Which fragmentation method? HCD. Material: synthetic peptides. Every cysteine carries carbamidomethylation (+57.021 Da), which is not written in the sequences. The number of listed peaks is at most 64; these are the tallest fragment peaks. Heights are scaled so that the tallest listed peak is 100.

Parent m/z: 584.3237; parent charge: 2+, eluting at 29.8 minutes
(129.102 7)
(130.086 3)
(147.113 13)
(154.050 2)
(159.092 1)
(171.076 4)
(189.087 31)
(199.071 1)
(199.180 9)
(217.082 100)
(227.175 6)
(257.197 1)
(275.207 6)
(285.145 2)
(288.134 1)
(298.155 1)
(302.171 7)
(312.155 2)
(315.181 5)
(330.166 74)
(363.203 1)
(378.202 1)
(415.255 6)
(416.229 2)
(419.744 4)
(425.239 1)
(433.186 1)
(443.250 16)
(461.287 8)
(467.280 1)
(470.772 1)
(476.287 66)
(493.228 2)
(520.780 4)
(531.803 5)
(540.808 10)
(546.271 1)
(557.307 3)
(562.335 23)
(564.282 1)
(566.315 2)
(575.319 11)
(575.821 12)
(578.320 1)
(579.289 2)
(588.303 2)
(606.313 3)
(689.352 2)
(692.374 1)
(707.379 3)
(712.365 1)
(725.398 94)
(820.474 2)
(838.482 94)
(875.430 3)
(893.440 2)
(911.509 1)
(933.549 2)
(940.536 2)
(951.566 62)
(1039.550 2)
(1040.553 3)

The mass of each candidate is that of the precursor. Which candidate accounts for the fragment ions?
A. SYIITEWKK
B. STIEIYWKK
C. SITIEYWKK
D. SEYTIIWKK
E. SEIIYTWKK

Choice E, SEIIYTWKK.

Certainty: 99%
Identified fragments:
| m/z | ion |
|---|---|
| 129.10 | y1-H2O |
| 130.09 | y1-NH3 |
| 147.11 | y1 |
| 159.09 | imm W |
| 189.09 | a2 |
| 199.07 | b2-H2O |
| 199.18 | internal-II-CO |
| 217.08 | b2 |
| 227.18 | internal-II |
| 257.20 | y2-H2O |
| 275.21 | y2 |
| 288.13 | internal-TW |
| 302.17 | a3 |
| 312.16 | b3-H2O |
| 315.18 | internal-WK |
| 330.17 | b3 |
| 363.20 | y5²⁺ |
| 378.20 | internal-IYT |
| 415.26 | a4 |
| 416.23 | internal-TWK |
| 419.74 | y6²⁺ |
| 425.24 | b4-H2O |
| 443.25 | b4 |
| 461.29 | y3 |
| 467.28 | y7-H2O²⁺ |
| 476.29 | y7²⁺ |
| 531.80 | y8-H2O²⁺ |
| 540.81 | y8²⁺ |
| 562.34 | y4 |
| 564.28 | internal-IYTW |
| 575.32 | p-H2O²⁺ |
| 575.82 | p-H2O²⁺+i |
| 578.32 | a5 |
| 579.29 | internal-YTWK |
| 588.30 | b5-H2O |
| 606.31 | b5 |
| 689.35 | b6-H2O |
| 725.40 | y5 |
| 820.47 | y6-H2O |
| 838.48 | y6 |
| 875.43 | b7-H2O |
| 893.44 | b7 |
| 933.55 | y7-H2O |
| 951.57 | y7 |